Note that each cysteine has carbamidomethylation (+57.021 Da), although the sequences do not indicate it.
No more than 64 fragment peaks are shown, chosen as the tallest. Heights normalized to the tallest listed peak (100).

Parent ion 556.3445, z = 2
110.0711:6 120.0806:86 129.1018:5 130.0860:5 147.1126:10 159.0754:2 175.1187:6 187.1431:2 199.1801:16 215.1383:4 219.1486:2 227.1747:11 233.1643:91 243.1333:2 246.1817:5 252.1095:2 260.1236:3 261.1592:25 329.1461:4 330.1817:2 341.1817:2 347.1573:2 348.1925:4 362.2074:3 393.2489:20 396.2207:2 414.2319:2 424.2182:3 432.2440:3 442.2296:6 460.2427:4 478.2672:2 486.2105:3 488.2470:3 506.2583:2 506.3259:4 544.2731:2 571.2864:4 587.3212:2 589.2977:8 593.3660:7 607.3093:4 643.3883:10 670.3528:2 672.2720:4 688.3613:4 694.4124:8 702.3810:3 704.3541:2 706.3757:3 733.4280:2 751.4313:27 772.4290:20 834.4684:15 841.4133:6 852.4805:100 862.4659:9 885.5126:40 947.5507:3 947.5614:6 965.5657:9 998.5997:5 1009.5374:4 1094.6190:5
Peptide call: LLLENQLLR, probability 0.99
Mods: none; Chemical formula: C50H90N14O14; Matched intensity: 16%; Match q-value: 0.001; Observed mass: 1110.674 Da; Residues whose order the peaks leave open: N5-L8
Labelled peaks: {"175.1187": "y1", "643.3883": "y5", "772.4290": "y6", "885.5126": "y7", "998.5997": "y8", "227.1747": "b2", "199.1801": "a2"}

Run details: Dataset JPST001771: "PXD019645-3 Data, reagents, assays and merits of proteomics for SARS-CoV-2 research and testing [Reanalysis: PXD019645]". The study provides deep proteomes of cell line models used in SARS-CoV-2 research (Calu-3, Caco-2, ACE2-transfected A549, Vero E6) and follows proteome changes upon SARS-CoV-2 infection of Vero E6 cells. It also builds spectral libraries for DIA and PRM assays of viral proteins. The sample: material: cells. The digestion used trypsin. MS/MS acquired on Orbitrap Fusion Lumos.